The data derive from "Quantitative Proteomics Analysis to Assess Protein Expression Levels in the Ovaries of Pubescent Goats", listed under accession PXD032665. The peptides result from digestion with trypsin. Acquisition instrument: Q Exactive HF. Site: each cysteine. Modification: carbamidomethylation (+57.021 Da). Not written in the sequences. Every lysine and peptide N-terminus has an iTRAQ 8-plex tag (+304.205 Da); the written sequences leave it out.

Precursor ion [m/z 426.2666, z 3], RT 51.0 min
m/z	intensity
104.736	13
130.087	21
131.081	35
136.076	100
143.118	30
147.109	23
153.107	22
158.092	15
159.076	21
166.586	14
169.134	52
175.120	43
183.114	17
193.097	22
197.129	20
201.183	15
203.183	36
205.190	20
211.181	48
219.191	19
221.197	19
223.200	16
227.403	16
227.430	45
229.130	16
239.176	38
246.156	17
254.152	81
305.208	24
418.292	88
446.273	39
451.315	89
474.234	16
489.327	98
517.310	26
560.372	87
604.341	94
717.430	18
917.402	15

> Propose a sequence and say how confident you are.
LAALSASLAR
Reliability: firm, 99%

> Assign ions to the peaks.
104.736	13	?
130.087	21	?
131.081	35	?
136.076	100	?
143.118	30	?
147.109	23	?
153.107	22	?
158.092	15	y1-NH3
159.076	21	?
166.586	14	?
169.134	52	?
175.120	43	y1
183.114	17	?
193.097	22	?
197.129	20	?
201.183	15	?
203.183	36	?
205.190	20	?
211.181	48	?
219.191	19	?
221.197	19	?
223.200	16	?
227.403	16	?
227.430	45	?
229.130	16	y2-NH3
239.176	38	?
246.156	17	y2
254.152	81	?
305.208	24	?
418.292	88	b1
446.273	39	y4
451.315	89	?
474.234	16	?
489.327	98	b2
517.310	26	y5
560.372	87	b3
604.341	94	y6
717.430	18	y7
917.402	15	?

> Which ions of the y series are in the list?
y1, y2, y4, y5, y6 and y7.

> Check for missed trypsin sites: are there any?
None were missed.